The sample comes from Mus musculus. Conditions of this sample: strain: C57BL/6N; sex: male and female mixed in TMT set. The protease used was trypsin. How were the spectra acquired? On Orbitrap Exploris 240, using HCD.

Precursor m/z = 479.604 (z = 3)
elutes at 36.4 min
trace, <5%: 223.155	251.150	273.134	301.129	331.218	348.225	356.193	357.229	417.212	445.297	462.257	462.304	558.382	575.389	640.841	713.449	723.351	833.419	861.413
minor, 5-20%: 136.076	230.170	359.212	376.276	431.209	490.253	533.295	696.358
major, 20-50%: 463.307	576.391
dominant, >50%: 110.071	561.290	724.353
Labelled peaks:
- y1, 376.28
- y2, 463.31
- y3, 576.39
- y4, 713.45
- y4²⁺, 357.23
- b1, 359.21
- b2, 490.25
- b3, 561.29
- b4, 724.35
- b5, 861.41
- b5²⁺, 431.21
- y2-H2O, 445.30
- y2-H2O²⁺, 223.16
- y3-H2O, 558.38
- y4-H2O²⁺, 348.23
- a1, 331.22
- a2, 462.26
- a3, 533.30
- a4, 696.36
- a5, 833.42
- internal-HL, 251.15
- internal-YH-CO, 273.13
- internal-YH, 301.13
- immonium H, 110.07
- immonium Y, 136.08
- cleaved tag, 230.17
First choice: (+229.16)-EMAYHLSK(+229.16) [0.99]
Modifications: a TMT 6/10/11-plex tag on the N-terminus and a TMT 6/10/11-plex tag on K8 | Chemical formula: C59[13C]8H107N13[15N]2O17S | Intensity explained: 97% | Protein match: 11-beta-hydroxysteroid dehydrogenase 1 (Hsd11b1, P50172) | Taxon: Mus musculus | Neutral mass: 1435.790 Da | Order not fixed by the main ion series: none